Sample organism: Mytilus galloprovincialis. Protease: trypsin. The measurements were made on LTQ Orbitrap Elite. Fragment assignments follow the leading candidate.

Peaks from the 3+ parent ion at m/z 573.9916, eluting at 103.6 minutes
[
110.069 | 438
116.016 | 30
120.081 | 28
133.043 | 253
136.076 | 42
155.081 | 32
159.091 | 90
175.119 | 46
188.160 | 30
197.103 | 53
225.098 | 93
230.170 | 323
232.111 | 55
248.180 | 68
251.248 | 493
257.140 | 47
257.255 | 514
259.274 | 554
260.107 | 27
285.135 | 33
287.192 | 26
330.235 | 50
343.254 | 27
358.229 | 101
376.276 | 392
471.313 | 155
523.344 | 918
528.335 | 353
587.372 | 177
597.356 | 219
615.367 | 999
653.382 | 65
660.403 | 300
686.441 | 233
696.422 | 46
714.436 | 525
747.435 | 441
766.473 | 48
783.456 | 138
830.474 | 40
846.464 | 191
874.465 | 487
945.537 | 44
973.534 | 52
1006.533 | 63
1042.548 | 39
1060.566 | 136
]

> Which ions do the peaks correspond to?
b5 615.367
y2 523.344
b6 714.436
b7 874.465
y4 747.435
imm. H 110.069
y1 376.276
b4 528.335
intact tag 230.170
y3 660.403
imm. C(cam) 133.043
a6 686.441
b5-H2O 597.356
a5 587.372
b3 471.313
b9 1060.566
b2 358.229
internal SH 225.098
y6 1006.533
internal VC(cam)-CO 232.111
internal SH-CO 197.103
b8 973.534
a2 330.235
internal HF-CO 257.140
b6-H2O 696.422
a8 945.537
b9-H2O 1042.548
internal HF 285.135
imm. F 120.081
internal VC(cam) 260.107
b1 287.192

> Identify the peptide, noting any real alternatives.
(tmt)-GALGSVC(cam)VSHFK(tmt)
Probability: 99%

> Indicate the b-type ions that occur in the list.
b1, b2, b3, b4, b5, b6, b7, b8 and b9.